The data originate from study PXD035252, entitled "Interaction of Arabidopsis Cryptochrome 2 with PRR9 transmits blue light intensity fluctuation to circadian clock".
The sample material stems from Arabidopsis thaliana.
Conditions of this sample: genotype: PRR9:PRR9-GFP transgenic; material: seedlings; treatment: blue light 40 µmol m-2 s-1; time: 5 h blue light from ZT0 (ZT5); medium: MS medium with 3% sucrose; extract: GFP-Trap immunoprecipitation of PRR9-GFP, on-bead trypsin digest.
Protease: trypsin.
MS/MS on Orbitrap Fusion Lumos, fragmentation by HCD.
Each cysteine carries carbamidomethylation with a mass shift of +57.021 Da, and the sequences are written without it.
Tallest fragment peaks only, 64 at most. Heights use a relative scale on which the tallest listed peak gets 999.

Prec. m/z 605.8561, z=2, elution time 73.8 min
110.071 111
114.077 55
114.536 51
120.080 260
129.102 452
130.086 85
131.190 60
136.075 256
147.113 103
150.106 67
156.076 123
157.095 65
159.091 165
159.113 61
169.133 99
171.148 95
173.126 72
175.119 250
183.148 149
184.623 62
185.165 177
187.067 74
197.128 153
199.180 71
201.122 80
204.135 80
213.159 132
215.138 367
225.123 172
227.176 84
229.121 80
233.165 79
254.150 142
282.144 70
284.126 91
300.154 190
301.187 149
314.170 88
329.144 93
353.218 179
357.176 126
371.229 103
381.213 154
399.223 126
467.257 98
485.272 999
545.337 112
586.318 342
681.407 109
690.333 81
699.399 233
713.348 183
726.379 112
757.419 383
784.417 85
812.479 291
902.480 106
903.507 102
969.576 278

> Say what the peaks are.
y1 147.113; y2 204.135; y5 485.272; y6 586.318; y7 699.399; y8 812.479; b3 300.154; b4 399.223; y1-H2O 129.102; y1-NH3 130.086; y5-H2O 467.257; b2-H2O 225.123; b3-H2O 282.144; b4-H2O 381.213; a2 215.138; a4 371.229

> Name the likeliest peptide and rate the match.
1. ELGVLLTPPSGK: 99%

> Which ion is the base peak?
The peak at m/z 485.272 is the ion y5, which here means the last 5 residues (PPSGK), charge 1+.